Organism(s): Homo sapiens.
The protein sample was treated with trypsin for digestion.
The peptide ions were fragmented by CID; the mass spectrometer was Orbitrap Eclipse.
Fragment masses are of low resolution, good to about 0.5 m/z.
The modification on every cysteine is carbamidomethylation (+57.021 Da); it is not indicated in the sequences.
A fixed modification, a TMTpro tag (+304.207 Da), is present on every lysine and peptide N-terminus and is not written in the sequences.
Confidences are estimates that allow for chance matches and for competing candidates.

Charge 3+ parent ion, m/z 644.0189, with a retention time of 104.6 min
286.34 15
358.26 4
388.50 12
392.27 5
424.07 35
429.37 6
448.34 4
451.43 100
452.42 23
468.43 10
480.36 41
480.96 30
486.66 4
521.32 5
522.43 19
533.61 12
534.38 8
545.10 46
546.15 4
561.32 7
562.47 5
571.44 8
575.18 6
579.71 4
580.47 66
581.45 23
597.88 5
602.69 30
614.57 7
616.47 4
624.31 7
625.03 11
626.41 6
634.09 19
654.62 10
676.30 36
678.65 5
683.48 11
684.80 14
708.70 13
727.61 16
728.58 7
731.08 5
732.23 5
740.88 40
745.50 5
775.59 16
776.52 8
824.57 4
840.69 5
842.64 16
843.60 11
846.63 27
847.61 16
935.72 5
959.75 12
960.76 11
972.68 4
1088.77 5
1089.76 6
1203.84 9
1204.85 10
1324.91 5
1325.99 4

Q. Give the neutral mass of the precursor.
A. The calculation (m/z − 1.00728) × 3 returns 1929.035 Da.

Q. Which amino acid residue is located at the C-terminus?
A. K = lysine.

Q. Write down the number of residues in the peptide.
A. 11 residues long.

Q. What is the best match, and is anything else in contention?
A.
* NNLEALEDFEK (very strong, 99%)

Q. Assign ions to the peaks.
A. 451.43 = y(1), 580.47 = y(2), 545.10 = b(7)^2, 480.36 = b(6)^2, 676.30 = b(9)^2, 424.07 = b(5)^2, 602.69 = b(8)^2, 846.63 = b(5), 452.42 = y(1) M+1, 581.45 = y(2) M+1, 634.09 = y(8)-H2O^2, 775.59 = b(4), 847.61 = b(5) M+1, 727.61 = y(3), 842.64 = y(4), 388.50 = b(4)^2, 959.75 = b(6), 843.60 = y(4) M+1, 1203.84 = b(8), 776.52 = b(4) M+1, 728.58 = y(3) M+1, 1088.77 = b(7), 486.66 = y(5)^2, 824.57 = y(4)-H2O

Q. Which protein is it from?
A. Lipocalin-1 (LCN1, P31025), residues 140 to 150; number of other genes with the same peptide: 1.

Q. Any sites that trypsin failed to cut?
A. No missed sites.